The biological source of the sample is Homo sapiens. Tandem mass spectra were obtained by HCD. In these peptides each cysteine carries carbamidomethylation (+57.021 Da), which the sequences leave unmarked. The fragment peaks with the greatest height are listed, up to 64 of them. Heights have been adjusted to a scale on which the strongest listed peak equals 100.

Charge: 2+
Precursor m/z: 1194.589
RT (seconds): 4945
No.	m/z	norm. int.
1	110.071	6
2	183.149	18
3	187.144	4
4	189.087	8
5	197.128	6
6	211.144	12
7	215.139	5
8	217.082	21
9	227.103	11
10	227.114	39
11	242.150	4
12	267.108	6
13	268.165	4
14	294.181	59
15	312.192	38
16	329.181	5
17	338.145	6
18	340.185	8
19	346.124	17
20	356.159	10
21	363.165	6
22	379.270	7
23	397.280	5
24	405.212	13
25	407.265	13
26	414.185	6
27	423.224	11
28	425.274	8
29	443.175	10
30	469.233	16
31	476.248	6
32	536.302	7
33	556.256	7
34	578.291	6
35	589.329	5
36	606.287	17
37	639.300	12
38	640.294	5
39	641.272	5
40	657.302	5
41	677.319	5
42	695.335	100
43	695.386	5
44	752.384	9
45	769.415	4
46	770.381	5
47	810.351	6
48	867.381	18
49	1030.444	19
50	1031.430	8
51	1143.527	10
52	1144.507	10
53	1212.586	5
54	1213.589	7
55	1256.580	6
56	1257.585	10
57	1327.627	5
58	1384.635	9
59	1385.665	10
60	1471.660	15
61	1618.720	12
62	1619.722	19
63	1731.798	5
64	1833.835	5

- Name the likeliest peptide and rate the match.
  SEEPLTIFSGALLYGDPELEHA (prob. 99%)

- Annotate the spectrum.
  [(110.071, "Imm-H"), (183.149, "int PL-CO"), (187.144, "int LT-CO"), (189.087, "a2"), (197.128, "int LT-H2O"), (211.144, "int PL"), (215.139, "int LT"), (217.082, "b2"), (227.103, "int EP"), (227.114, "y2"), (242.150, "int GAL"), (267.108, "int EH"), (294.181, "int PLT-H2O"), (312.192, "int PLT"), (329.181, "int SGAL"), (338.145, "y3-H2O"), (340.185, "int EPL"), (346.124, "b3"), (356.159, "y3"), (363.165, "int FSGA"), (405.212, "int IFSG"), (425.274, "int PLTI"), (443.175, "b4"), (469.233, "y4"), (556.256, "b5"), (606.287, "int PELEH"), (639.300, "b6-H2O"), (657.302, "b6"), (677.319, "y6-H2O"), (695.335, "y6"), (752.384, "b7-H2O"), (770.381, "b7"), (810.351, "y7"), (867.381, "y8"), (1030.444, "y9"), (1143.527, "y10"), (1327.627, "y12")]

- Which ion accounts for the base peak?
  The m/z 695.335 peak is y6, meaning the last 6 residues (PELEHA), charge 1+.